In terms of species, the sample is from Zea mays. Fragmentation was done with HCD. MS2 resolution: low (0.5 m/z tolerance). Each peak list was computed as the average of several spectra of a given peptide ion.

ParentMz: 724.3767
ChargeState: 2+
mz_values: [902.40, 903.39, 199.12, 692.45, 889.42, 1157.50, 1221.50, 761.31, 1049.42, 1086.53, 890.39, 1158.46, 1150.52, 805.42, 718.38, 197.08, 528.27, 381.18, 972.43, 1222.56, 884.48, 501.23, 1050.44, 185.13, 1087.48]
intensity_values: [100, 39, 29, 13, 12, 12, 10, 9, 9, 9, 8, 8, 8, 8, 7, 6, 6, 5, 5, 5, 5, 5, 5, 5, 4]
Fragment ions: 199.12 a2, 381.18 b4-H2O, 501.23 y4-NH3, 528.27 b5-H2O, 718.38 y6, 805.42 y7, 884.48 y8-H2O, 902.40 y8, 903.39 y8 isotope, 1049.42 y9, 1050.44 y9 isotope, 1150.52 y10, 1221.50 y11, 1222.56 y11 isotope
Best hit: LIATM(ox)PSSLDVER (0.99)
Elemental formula: C61H106N16O22S; Intensity explained: 72%; Order not shown by the fragments: S8-R13